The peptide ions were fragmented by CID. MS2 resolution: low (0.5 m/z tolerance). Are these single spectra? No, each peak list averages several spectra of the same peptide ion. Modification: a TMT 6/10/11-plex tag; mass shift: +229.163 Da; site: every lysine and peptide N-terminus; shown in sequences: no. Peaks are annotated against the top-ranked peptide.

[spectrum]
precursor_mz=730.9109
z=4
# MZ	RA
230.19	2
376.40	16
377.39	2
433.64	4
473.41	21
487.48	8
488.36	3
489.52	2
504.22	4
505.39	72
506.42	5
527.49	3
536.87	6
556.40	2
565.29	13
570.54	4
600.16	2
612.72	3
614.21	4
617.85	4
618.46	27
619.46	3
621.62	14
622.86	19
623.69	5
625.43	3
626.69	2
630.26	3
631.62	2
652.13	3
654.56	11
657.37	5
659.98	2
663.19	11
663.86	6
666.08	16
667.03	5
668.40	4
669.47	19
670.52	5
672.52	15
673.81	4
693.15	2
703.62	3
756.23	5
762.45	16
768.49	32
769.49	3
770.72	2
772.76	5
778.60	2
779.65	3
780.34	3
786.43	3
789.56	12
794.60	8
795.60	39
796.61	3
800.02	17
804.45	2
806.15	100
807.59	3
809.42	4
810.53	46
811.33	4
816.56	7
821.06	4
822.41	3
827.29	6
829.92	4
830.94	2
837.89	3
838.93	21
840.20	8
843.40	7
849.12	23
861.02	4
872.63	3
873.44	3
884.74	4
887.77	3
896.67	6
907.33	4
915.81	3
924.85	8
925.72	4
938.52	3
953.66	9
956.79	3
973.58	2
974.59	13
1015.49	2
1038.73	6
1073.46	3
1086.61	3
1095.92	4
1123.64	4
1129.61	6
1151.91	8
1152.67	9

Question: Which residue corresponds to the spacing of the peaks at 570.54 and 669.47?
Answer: The match is valine (V): gap 98.93, residue mass 99.07.

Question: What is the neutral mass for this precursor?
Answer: Taking the proton mass 1.00728 off the m/z and then multiplying by 4 gives 2919.614 Da.

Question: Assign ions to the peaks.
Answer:
376.40 y1 +K
505.39 y2 +E
618.46 y3 +I
973.58 y6 +QNL
622.86 y9^2 +DGV
789.56 y12^2 +VFS
840.20 y13^2 +T
953.66 y16^2 +GGL
570.54 b4
669.47 b5 +V
884.74 b8 +GTG
1015.49 b9 +M
672.52 b13^2
795.60 b15^2 +VF
838.93 b16^2 +S
974.59 b19^2 +DGV
487.48 y6^2 or y2-H2O
565.29 y8^2 or b11^2
924.85 b18^2 or y15^2
377.39 y1 13C
506.42 y2 13C
619.46 y3 13C
670.52 b5 13C

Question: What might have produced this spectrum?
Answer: AGVLVGTGMGGLTVFSDGVQNLIEK
Estimated confidence: 99%

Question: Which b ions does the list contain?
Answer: b4, b5, b8, b9, b13, b15, b16 and b19.